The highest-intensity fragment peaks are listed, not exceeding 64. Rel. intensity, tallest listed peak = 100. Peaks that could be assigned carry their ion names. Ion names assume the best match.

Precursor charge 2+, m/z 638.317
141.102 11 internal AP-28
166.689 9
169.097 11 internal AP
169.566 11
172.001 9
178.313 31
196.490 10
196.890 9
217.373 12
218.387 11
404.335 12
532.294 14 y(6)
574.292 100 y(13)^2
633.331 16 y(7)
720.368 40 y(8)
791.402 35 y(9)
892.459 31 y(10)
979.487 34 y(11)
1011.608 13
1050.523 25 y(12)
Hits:
1) GAPASTASTSAAAGR: almost certain, 99%
Backbone bonds with an ion: 8 of 14
Peptide ends: one end was not made by the enzyme
Residues whose order the peaks leave open: G1-A2, S10-R15

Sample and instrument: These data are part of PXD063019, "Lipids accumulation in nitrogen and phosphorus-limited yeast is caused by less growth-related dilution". The study's record names Yarrowia lipolytica and Rhodotorula toruloides. Experimental condition: strain: IFO0880; material: cells; method: label-free data-dependent acquisition, Orbitrap Fusion Lumos. Protein cleavage by trypsin. The experiment used HCD for fragmentation.